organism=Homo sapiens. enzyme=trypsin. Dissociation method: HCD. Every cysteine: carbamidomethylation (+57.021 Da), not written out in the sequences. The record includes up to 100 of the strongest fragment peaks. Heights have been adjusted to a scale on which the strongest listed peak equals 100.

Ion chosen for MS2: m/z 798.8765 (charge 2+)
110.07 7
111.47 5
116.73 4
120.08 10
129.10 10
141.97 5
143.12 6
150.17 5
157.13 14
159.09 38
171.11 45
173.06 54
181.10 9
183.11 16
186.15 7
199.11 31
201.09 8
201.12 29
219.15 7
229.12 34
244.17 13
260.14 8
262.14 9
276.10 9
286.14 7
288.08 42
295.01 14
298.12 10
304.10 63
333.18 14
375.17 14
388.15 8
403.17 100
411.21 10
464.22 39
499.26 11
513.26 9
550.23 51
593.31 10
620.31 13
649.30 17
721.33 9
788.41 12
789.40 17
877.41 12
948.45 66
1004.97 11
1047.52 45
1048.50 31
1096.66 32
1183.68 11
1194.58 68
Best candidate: (+43.01)-EMVFVAEQGVMADK 99%
PTMs: carbamylation on the N-terminus
Monoisotopic mass: 1595.7324 Da
Precursor error: +3.8 ppm
Share of listed intensity explained: 58%
Bonds covered: 10 of 13
Protein: SH3 domain-binding protein 5-like (SH3BP5L, Q7L8J4)
Protein positions: 149-162
Stretches of unproven order: E7-Q8, G9-V10, D13-K14
Explained peaks:
120.08  imm(F)
129.10  y1-H2O
143.12  int. VA-CO
171.11  int. VA
173.06  b1
201.09  int. AE
262.14  y2
276.10  a2
304.10  b2
333.18  y3
375.17  a3
403.17  b3
464.22  y4
550.23  b4
620.31  y6
649.30  b5
877.41  y8
948.45  y9
1047.52  y10
1194.58  y11